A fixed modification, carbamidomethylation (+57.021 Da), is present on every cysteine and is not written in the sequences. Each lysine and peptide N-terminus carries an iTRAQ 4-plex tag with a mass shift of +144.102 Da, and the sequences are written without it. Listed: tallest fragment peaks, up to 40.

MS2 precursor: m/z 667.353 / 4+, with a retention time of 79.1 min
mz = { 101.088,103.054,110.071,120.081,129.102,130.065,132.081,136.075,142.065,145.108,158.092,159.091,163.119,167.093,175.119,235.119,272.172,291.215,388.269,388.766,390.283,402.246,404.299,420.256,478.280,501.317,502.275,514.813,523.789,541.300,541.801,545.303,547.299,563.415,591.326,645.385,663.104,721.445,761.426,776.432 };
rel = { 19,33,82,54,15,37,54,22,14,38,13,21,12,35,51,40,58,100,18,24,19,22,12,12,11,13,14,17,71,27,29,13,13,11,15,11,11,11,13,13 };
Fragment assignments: 291.215 [y1 +K], 563.415 [y2 +K], 388.766 [y4++ +VN], 514.813 [y6++ +HD], 478.280 [b3 +VAY], 547.299 [b4-H2O], 663.104 [parent-NH3++++], 110.071 [H immonium], 120.081 [F immonium], 136.075 [Y immonium], 145.108 [whole tag]
Matches:
#1 VAYSLN[Deamidated]GHEFDFIHDVNKK, very low, 25%
Measured neutral mass: 2665.383 Da

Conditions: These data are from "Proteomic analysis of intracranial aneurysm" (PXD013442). The biological material was derived from Homo sapiens. Sample details: material: brain vessel tissue; groups in itraq mix: control and three intracranial aneurysm subgroups (pooled). The digestion used trypsin. Run on LTQ Orbitrap, fragmented with HCD.